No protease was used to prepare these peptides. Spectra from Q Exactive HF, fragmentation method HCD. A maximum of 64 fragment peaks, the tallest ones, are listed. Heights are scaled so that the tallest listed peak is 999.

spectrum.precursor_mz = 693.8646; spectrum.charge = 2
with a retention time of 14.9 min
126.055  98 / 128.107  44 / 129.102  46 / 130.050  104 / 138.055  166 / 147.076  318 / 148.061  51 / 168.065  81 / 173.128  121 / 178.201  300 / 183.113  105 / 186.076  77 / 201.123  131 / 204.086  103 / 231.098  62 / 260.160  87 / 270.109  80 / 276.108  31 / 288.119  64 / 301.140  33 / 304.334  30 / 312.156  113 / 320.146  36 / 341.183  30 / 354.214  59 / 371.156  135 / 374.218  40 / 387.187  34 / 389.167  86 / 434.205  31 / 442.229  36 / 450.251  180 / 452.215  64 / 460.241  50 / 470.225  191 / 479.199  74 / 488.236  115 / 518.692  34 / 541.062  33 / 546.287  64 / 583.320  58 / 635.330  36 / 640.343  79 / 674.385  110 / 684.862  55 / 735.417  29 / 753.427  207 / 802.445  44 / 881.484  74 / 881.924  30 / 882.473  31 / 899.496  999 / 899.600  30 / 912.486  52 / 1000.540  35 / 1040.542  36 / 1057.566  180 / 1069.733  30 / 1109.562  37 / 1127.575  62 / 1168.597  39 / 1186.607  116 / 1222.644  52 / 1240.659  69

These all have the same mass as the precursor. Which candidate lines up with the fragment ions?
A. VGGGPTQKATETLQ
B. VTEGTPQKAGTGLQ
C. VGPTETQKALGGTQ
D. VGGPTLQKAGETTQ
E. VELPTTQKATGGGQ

B fits best. Tally of matched b and y ions: 4 for A, 16 for B, 6 for C, 2 for D and 2 for E.

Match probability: 99%
Matched peaks: y1-NH3 (130.05) | y1 (147.08) | a2 (173.13) | b2-H2O (183.11) | b2 (201.12) | int. TE (231.10) | y2 (260.16) | int. TEG-H2O (270.11) | int. TEG (288.12) | b3-H2O (312.16) | int. PQK (354.21) | b4 (387.19) | int. TEGT (389.17) | y9++ (450.25) | a5 (460.24) | b5-H2O (470.23) | b5 (488.24) | y6 (546.29) | int. PQKAGT (583.32) | y13-H2O++ (635.33) | y7 (674.39) | precursor-H2O++ (684.86) | y8 (802.45) | y9-H2O (881.48) | y9-NH3 (882.47) | y9 (899.50) | b9 (912.49) | y10 (1000.54) | y11-NH3 (1040.54) | y11 (1057.57) | b12-H2O (1109.56) | b12 (1127.58) | y12-H2O (1168.60) | y12 (1186.61) | b13-H2O (1222.64) | b13 (1240.66)